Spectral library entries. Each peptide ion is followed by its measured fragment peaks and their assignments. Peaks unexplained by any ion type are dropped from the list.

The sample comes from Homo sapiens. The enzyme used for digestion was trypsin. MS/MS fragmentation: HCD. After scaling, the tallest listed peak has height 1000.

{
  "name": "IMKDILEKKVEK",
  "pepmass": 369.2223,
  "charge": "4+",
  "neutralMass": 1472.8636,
  "mz_values": [72.081, 74.060, 84.044, 84.081, 86.097, 102.055, 104.053, 129.102, 130.086, 147.112, 201.122, 217.136, 229.117, 258.143, 260.142, 276.154, 316.209, 357.212, 371.723, 375.168, 375.222, 380.730, 410.585, 437.272, 454.264, 460.254, 485.306, 488.250, 493.816, 503.316, 542.322, 551.326, 606.368, 615.374, 631.409, 760.451],
  "intensity_values": [81, 28, 29, 254, 1000, 33, 226, 464, 57, 86, 68, 49, 35, 33, 19, 31, 38, 21, 50, 25, 36, 18, 29, 69, 150, 19, 19, 29, 21, 40, 27, 109, 34, 114, 26, 23],
  "label": ["imm(V)", "y1²⁺", "imm(E-H2O)", "imm(K-NH3)", "imm(L/I)", "imm(E)", "imm(M)", "y1-H2O", "y1-NH3", "y1", "DI-CO internal", "a2", "DI internal", "y2-H2O", "MK internal", "y2", "y5²⁺", "y3-H2O", "y6-H2O²⁺", "MKD internal", "y3", "y6²⁺", "y10³⁺", "y7²⁺", "y11³⁺", "a4", "y4-H2O", "b4", "y8²⁺", "y4", "y9-H2O²⁺", "y9²⁺", "y10-H2O²⁺", "y10²⁺", "y5", "y6"]
}
How sure: confident, 99%

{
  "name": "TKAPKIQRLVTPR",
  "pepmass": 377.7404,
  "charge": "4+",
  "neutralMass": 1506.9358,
  "mz_values": [175.118, 230.149, 255.143, 370.910, 371.238, 373.235, 403.259, 426.756, 426.936, 435.266, 469.635, 491.809, 547.344, 555.855, 604.382, 639.896],
  "intensity_values": [394, 119, 64, 61, 68, 60, 795, 122, 389, 526, 107, 1000, 62, 646, 682, 119],
  "label": ["y1", "b2", "y2-NH3", "y9³⁺", "y6²⁺", "precursor-H2O⁴⁺", "y10³⁺", "y7-NH3²⁺", "y11³⁺", "y7²⁺", "y12³⁺", "y8²⁺", "y9-NH3²⁺", "y9²⁺", "y10²⁺", "y11²⁺"]
}
How sure: confident, 99%

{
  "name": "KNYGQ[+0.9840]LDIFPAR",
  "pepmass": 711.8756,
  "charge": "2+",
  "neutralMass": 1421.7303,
  "mz_values": [120.081, 136.077, 175.120, 226.119, 343.213, 490.278, 603.365, 718.394, 1017.542, 1180.611, 1294.658],
  "intensity_values": [143, 656, 442, 110, 199, 378, 1000, 126, 222, 388, 195],
  "label": ["imm(F)", "imm(Y)", "y1", "b2-NH3", "y3", "y4", "y5", "y6", "y9", "y10", "y11"]
}
How sure: confident, 99%